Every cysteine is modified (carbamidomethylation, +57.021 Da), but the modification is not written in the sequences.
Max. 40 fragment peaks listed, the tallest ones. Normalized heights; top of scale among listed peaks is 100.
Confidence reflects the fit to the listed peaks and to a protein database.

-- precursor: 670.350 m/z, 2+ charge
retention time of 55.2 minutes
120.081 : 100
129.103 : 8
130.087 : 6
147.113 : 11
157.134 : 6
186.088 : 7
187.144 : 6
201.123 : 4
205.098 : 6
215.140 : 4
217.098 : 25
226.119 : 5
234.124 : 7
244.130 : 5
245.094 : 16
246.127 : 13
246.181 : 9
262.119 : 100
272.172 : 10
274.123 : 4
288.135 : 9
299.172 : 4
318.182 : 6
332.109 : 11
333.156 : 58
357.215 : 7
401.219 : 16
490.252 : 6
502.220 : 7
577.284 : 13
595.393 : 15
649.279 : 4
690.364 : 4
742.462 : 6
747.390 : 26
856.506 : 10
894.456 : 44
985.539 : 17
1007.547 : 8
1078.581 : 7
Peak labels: 147.11 = y1 +K; 246.18 = y2 +V; 490.25 = y4 +DE; 577.28 = y5 +S; 690.36 = y6 +L; 747.39 = y7 +G; 894.46 = y8 +F; 1007.55 = y9 +I; 1078.58 = y10 +A; 262.12 = b2 +FN; 333.16 = b3 +A; 129.10 = y1-H2O; 130.09 = y1-NH3; 357.22 = y3-H2O; 245.09 = b2-NH3; 234.12 = a2; 186.09 = int. NA; 201.12 = int. LS; 205.10 = int. FG; 299.17 = int. NAI; 318.18 = int. IFG; 332.11 = int. SDE; 120.08 = immonium F
Proposed peptide: FNAIFGLSDEVK (99%)
Chemical formula: C62H94N14O19
Calculated mass: 1338.6820 Da
Share of listed intensity explained: 74%
Backbone bonds with an ion: 9 of 11
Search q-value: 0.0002

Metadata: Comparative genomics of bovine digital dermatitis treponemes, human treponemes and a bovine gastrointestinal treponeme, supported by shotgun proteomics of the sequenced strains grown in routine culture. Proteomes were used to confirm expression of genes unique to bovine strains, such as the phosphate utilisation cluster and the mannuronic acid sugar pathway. Proteins were digested with trypsin. Instrument used: Q Exactive.